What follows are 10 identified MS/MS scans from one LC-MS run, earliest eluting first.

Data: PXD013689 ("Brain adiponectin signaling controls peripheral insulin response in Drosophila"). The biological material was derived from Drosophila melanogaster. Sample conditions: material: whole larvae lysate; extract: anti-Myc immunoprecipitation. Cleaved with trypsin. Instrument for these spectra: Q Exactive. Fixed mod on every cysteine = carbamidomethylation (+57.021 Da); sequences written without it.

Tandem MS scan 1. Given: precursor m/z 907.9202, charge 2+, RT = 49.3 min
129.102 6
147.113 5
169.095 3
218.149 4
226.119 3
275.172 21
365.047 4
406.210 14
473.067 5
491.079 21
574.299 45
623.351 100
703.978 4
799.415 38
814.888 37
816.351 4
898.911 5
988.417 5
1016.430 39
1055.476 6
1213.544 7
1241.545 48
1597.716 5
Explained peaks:
  147.113 y1
  218.149 y2
  275.172 y3
  406.210 y4
  574.299 y6
  799.415 y9
  814.888 y17^2
  816.351 b8
  1016.430 b10
  1241.545 b13
  1597.716 b17
  129.102 y1-18
  1213.544 a13
  898.911 p-18^2
  169.095 int. AP
  226.119 int. PGA
Peptide candidates:
#1 ADSARGEEAEPGAPAMGAK (prob. 90%)

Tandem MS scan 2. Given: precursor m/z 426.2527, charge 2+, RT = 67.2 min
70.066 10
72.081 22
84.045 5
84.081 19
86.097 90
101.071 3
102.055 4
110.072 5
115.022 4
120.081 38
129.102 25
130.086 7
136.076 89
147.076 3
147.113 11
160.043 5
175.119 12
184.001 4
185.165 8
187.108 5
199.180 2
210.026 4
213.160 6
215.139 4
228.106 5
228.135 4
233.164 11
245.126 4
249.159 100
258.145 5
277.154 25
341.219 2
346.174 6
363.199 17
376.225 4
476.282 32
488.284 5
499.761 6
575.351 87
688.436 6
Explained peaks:
  175.119 y1
  363.199 y3
  476.282 y4
  575.351 y5
  688.436 y6
  277.154 b2
  376.225 b3
  245.126 y2-17
  346.174 y3-17
  249.159 a2
  185.165 int. IV-28
  213.160 int. IV
  215.139 int. LT
  72.081 V immonium
  86.097 L/I immonium
  136.076 Y immonium
Peptide candidates:
#1 YIVLTSR (prob. 99%)

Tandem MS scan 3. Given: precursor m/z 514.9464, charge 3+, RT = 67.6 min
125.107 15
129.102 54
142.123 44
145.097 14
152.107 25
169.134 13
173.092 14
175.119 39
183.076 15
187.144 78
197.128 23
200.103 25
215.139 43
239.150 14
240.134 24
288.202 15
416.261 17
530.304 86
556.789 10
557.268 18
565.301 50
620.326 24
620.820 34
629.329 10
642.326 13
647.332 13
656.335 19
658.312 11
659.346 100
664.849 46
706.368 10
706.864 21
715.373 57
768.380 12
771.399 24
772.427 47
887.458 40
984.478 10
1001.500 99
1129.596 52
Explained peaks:
  175.119 y1
  288.202 y2
  416.261 y3
  530.304 y4
  659.346 y5
  772.427 y6
  887.458 y7
  1001.500 y8
  1129.596 y9
  565.301 y9^2
  629.329 y10^2
  664.849 y11^2
  715.373 y12^2
  215.139 b2
  771.399 b7
  642.326 y5-17
  984.478 y8-17
  556.789 y9-17^2
  620.326 y10-18^2
  620.820 y10-17^2
  656.335 y11-17^2
  706.368 y12-18^2
  706.864 y12-17^2
  197.128 b2-18
  187.144 a2
  145.097 int. TA-28
  173.092 int. TA
  200.103 int. AQ
Peptide candidates:
#1 LTAQKNDLENQLR (prob. 99%)

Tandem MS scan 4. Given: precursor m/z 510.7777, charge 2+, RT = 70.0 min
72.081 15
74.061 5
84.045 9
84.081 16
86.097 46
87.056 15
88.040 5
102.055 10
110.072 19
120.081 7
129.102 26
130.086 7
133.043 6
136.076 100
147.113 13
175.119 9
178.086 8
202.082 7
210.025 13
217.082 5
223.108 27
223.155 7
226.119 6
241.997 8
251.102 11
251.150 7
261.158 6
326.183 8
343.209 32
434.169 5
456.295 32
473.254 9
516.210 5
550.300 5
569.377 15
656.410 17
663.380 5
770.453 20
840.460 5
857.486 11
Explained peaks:
  175.119 y1
  343.209 y3
  456.295 y4
  569.377 y5
  656.410 y6
  770.453 y7
  857.486 y8
  251.102 b2
  326.183 y3-17
  840.460 y8-17
  434.169 b4-18
  223.108 a2
  202.082 int. SN
  86.097 L/I immonium
  87.056 N immonium
  136.076 Y immonium
Peptide candidates:
#1 YSNSILPAR (prob. 99%)

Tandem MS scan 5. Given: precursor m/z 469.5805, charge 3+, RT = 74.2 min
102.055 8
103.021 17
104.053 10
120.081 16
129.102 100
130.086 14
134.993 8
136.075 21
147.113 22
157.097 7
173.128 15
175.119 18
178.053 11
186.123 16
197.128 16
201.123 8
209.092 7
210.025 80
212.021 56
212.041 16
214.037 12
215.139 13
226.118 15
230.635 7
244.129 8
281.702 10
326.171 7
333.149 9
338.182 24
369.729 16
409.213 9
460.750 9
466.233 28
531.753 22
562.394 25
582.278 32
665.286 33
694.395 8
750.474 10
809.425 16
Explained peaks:
  175.119 y1
  338.182 y2
  665.286 y5
  333.149 y5^2
  244.129 b2
  226.118 b2-18
  136.075 Y immonium
Peptide candidates:
#1 DKLSLGKPDDYR (prob. 90%)

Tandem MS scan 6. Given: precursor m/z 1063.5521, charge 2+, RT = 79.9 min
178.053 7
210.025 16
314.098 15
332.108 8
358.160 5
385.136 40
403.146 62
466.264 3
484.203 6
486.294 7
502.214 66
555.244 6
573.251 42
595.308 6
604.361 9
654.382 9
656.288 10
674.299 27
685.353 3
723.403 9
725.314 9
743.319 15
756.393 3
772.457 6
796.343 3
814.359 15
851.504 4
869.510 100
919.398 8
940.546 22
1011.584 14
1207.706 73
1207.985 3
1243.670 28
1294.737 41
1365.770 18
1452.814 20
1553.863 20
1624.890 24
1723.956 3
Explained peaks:
  604.361 y5
  772.457 y7
  869.510 y8
  940.546 y9
  1011.584 y10
  1207.706 y12
  1294.737 y13
  1365.770 y14
  1452.814 y15
  1553.863 y16
  1624.890 y17
  1723.956 y18
  332.108 b3
  403.146 b4
  502.214 b5
  573.251 b6
  674.299 b7
  919.398 b10
  486.294 y4-17
  851.504 y8-18
  314.098 b3-18
  385.136 b4-18
  484.203 b5-18
  555.244 b6-18
  656.288 b7-18
  743.319 b8-18
  814.359 b9-18
  466.264 int. PPATV
  595.308 int. PPATVE
Peptide candidates:
#1 (ac)-SDSAVATSASPVAAPPATVEKK (prob. 99%)

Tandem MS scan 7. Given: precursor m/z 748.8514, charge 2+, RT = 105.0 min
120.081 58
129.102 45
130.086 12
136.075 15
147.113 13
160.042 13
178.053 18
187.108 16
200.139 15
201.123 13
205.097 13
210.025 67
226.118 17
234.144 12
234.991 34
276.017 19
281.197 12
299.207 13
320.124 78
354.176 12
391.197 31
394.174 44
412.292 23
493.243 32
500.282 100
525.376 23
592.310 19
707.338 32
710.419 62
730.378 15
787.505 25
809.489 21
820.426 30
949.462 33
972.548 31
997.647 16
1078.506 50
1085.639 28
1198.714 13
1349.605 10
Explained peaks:
  147.113 y1
  234.144 y2
  394.174 y3
  493.243 y4
  592.310 y5
  707.338 y6
  354.176 y6^2
  820.426 y7
  949.462 y8
  1078.506 y9
  205.097 b2
  320.124 b3
  129.102 y1-18
  130.086 y1-17
  120.081 F immonium
Peptide candidates:
#1 FGDVEEIDVVCSK (prob. 99%)
Likely co-fragmented peptide: KAVIIYVPIPQQK (2+, m/z 748.96): b2 200.139, b3 299.207, b4 412.292, y4 500.282, b5 525.376, y6 710.419, b7 787.505, y7 809.489, y8 972.548, b9 997.647, y9 1085.639, y10 1198.714

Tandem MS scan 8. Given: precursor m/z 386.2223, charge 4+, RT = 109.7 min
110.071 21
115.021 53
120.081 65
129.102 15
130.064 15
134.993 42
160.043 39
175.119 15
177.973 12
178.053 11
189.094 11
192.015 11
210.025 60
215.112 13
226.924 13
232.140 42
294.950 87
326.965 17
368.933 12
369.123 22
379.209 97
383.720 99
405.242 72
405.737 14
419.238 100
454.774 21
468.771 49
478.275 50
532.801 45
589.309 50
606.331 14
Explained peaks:
  175.119 y1
  232.140 y2
  379.209 y3
  478.275 y4
  606.331 y5
  383.720 b6^2
  419.238 b7^2
  468.771 b8^2
  532.801 b9^2
  215.112 y2-17
  589.309 y5-17
  120.081 F immonium
Peptide candidates:
#1 RREPVQAVQVFGR (prob. 99%)

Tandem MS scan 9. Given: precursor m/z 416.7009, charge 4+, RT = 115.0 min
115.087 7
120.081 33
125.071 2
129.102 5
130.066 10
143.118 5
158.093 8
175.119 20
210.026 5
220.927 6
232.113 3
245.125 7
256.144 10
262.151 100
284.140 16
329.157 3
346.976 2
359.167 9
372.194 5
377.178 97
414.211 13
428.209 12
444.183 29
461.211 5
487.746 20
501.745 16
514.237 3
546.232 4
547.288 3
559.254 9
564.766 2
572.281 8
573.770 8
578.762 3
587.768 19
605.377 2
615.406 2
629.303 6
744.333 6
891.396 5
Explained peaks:
  175.119 y1
  262.151 y2
  377.178 y3
  547.288 y5
  329.157 b3
  444.183 b4
  572.281 b5
  428.209 b7^2
  501.745 b8^2
  559.254 b9^2
  587.768 b10^2
  158.093 y1-17
  245.125 y2-17
  359.167 y3-18
  578.762 b10-18^2
  256.144 int. PW-28
  284.140 int. PW
  546.232 int. PWFD
  120.081 F immonium
Peptide candidates:
#1 GRDDKPWFDGLDSR (prob. 99%)

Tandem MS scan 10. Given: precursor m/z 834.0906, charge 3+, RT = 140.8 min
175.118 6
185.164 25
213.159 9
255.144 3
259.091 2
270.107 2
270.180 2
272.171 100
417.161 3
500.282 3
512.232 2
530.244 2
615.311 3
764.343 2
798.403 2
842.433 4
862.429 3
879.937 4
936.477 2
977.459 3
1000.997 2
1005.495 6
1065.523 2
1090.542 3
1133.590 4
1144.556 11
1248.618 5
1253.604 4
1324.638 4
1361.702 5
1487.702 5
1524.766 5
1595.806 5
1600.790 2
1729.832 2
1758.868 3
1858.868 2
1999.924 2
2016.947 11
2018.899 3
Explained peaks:
  175.118 y1
  272.171 y2
  500.282 y4
  615.311 y5
  842.433 y7
  1005.495 y8
  1133.590 y9
  1248.618 y10
  1361.702 y11
  1524.766 y12
  1595.806 y13
  798.403 y13^2
  1758.868 y14
  879.937 y14^2
  936.477 y15^2
  1065.523 y17^2
  1144.556 y19^2
  213.159 b2
  270.180 b3
  1000.997 b17^2
  255.144 y2-17
  185.164 a2
  259.091 int. EE
  417.161 int. GTEE
Peptide candidates:
#1 VLGTEELYAYLDKYNIDLDPR (prob. 99%)